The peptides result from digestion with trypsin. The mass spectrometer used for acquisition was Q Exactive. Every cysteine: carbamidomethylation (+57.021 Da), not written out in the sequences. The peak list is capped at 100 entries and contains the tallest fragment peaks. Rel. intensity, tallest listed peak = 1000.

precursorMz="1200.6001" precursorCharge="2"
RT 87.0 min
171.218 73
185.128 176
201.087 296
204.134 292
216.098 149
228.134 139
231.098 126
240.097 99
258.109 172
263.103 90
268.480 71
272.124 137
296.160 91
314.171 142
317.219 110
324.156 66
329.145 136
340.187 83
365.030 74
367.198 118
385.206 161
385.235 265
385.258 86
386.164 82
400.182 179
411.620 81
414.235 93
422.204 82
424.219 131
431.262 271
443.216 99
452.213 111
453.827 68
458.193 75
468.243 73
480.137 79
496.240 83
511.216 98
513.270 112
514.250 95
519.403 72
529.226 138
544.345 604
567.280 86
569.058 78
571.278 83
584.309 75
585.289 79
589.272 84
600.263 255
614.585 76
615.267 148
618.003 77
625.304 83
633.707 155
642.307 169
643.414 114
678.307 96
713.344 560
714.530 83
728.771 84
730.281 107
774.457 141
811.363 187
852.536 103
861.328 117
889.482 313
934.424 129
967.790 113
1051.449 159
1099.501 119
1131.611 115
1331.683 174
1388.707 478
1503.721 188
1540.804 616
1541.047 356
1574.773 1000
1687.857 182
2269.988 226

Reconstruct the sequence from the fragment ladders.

The precursor at m/z 1200.6001 with charge 2+ has a neutral mass of 2399.186 Da.

y series, reading in from the C-terminus, initial value water plus a proton (19.018):
y2 204.134: +185.116 = a gap (could be G + K, in either order)
y3 317.219: +113.085 = L/I
y4 431.262: +114.043 = N
y5 544.345: +113.083 = L/I
y6 643.414: +99.069 = V
y7 774.457: +131.043 = M
y8 889.482: +115.025 = D
y10 1131.611: +242.129 = a gap (could be E + L/I, or K + N, in either order)
y12 1331.683: +200.072 = a gap (could be A + E, in either order)
y13 1388.707: +57.024 = G
y14 1503.721: +115.014 = D
y15 1574.773: +71.052 = A
y16 1687.857: +113.084 = L/I
Gap from the last y ion to MH+: 712.34 = residues left unassigned

b ions read from the N-terminal end; the starting point is a proton (1.007):
b2 185.128: +184.121 = a gap (could be A + L/I, in either order)
b3 314.171: +129.043 = E
b4 385.206: +71.035 = A
b5 514.250: +129.044 = E
b6 642.307: +128.057 = Q
b7 713.344: +71.037 = A

Putting the steps together: (184.121 Da)EAEQALADG(200.072 Da)(242.129 Da)DMVLNL(185.116 Da). This is not a full sequence. Mass does not tell L from I, so L stands for either.

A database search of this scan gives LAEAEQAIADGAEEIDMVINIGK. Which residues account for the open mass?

LA weighs 184.121, for the gap of 184.121.
AE weighs 200.080, for the gap of 200.072.
EI weighs 242.127, for the gap of 242.129.
GK weighs 185.116, for the gap of 185.116.
Total: 2399.189 Da calculated, 2399.186 Da from the precursor.

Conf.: 99%
Marked peaks: {"204.134": "y2", "317.219": "y3", "431.262": "y4", "544.345": "y5", "643.414": "y6", "774.457": "y7", "889.482": "y8", "1131.611": "y10", "1331.683": "y12", "1388.707": "y13", "1503.721": "y14", "1574.773": "y15", "1687.857": "y16", "185.128": "b2", "314.171": "b3", "385.206": "b4", "514.250": "b5", "642.307": "b6", "713.344": "b7", "414.235": "y4-NH3", "296.160": "b3-H2O", "367.198": "b4-H2O", "496.240": "b5-H2O", "201.087": "internal-AE", "228.134": "internal-IN", "240.097": "internal-EQ-H2O", "258.109": "internal-EQ", "272.124": "internal-AEA", "329.145": "internal-AEQ", "400.182": "internal-AEQA", "443.216": "internal-AEEI"}